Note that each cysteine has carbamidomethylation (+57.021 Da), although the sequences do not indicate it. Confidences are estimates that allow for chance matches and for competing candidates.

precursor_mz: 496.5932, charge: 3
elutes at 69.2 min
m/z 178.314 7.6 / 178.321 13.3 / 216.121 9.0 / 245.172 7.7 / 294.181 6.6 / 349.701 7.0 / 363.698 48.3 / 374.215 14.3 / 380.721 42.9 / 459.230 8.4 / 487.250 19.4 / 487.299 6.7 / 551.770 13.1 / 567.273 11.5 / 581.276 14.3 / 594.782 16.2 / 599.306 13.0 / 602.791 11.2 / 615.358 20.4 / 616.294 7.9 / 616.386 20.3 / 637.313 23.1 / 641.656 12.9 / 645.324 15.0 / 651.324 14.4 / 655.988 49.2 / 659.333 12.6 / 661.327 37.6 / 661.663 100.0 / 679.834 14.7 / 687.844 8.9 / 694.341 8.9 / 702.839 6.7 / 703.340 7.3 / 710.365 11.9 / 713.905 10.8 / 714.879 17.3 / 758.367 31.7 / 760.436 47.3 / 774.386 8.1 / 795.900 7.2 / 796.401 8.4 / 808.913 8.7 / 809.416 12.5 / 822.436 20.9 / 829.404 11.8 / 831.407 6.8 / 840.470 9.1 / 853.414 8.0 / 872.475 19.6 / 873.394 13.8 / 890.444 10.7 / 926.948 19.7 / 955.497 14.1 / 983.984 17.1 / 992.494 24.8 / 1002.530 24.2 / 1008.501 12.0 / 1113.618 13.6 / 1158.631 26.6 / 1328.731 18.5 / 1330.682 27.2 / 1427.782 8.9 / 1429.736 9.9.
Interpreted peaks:
- 774.39: y7
- 567.27: y10^2 +MID
- 602.79: y11^2 +A
- 659.33: y12^2 +L
- 687.84: y13^2 +G
- 216.12: z2 +GR
- 487.25: z4 +RD
- 616.29: z5 +E
- 758.37: z7 +AA
- 873.39: z8 +D
- 594.78: z11^2 +AMI
- 651.32: z12^2 +L
- 679.83: z13^2 +G
- 616.39: c6
- 1002.53: c10
- 1158.63: c11 +R
- 1330.68: c13 +DG
- 872.48: c9-H
First choice: IGLAMIDAAERDGR
Estimated probability: 0.99
Modified residues: none; Formula: C61H106N20O21S; Theoretical neutral mass: 1486.7562 Da; Precursor mass error: +1.0 ppm; Explained intensity: 27%; Cleavages seen: 11 of 13; Precursor neutral mass: 1486.758 Da; Residues whose order the peaks leave open: M5-I6

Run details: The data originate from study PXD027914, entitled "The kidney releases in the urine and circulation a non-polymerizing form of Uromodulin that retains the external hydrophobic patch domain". Sample conditions: organism: Homo sapiens; method: Orbitrap Fusion Lumos, trypsin digest, EThcD. The proteins underwent trypsin digestion. For these spectra the fragmentation method was EThcD.